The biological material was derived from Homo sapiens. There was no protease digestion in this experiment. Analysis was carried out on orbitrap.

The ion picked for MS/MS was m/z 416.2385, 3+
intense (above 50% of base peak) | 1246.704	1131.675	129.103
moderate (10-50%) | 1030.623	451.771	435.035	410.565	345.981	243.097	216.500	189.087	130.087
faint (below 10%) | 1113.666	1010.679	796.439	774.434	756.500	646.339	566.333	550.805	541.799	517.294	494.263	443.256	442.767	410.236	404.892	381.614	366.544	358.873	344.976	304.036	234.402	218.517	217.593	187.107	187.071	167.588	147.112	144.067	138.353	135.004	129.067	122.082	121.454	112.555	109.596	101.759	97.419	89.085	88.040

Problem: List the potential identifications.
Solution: DTKKKEEQLK
Conf.: near certain
Competing matches: none close

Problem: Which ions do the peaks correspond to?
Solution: a1 (88.040); y1-H2O (129.103); y1-NH3 (130.087); y1 (147.112); a2 (189.087); parent-H2O+++ (410.236); parent-NH3+++ (410.565); y7-H2O++ (442.767); y7-NH3++ (443.256); y7++ (451.771); b8++ (494.263); y4 (517.294); b9-H2O++ (541.799); b9++ (550.805); y9++ (566.333); y5 (646.339); y6 (774.434); y8 (1030.623); y9-H2O (1113.666); y9 (1131.675); parent (1246.704)

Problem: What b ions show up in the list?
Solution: b8 and b9.

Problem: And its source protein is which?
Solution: Splicing factor 3B subunit 6 (SF3B6, Q9Y3B4), residues 102 to 111.

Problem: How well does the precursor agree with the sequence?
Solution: The expected m/z is 416.2382, making the error +0.6 ppm.

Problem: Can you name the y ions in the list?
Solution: y1, y4, y5, y6, y7, y8 and y9.